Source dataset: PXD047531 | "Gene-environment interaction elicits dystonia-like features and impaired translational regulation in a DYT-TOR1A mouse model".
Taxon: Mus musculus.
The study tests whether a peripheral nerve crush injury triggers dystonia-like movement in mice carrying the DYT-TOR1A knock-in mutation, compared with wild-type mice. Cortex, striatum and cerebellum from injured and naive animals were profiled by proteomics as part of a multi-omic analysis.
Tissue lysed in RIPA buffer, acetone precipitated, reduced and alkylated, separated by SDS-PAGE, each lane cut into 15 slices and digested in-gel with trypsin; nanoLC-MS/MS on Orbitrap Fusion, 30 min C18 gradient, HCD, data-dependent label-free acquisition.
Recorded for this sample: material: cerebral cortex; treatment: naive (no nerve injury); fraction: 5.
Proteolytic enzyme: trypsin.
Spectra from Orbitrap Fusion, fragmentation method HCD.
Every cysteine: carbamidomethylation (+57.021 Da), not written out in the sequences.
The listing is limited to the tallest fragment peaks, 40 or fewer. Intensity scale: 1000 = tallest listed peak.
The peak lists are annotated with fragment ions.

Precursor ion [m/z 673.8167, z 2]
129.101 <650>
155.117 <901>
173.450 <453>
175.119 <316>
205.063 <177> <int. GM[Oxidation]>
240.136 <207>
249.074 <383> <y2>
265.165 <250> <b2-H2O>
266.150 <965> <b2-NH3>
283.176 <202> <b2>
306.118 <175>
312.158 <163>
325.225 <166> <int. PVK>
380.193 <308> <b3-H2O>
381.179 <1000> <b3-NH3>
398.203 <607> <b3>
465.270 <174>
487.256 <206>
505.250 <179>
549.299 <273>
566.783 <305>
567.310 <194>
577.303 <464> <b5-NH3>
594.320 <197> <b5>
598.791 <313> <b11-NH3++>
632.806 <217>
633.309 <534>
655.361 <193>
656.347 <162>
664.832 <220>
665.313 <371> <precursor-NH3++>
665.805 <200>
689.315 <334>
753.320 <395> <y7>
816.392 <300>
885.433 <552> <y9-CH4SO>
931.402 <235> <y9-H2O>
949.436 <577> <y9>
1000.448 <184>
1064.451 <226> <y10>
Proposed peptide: [Delta:H(2)C(2)]-QKDPVKGM[Oxidation]TADD
Estimated confidence: 35%
Alternative assignments: something else (65%)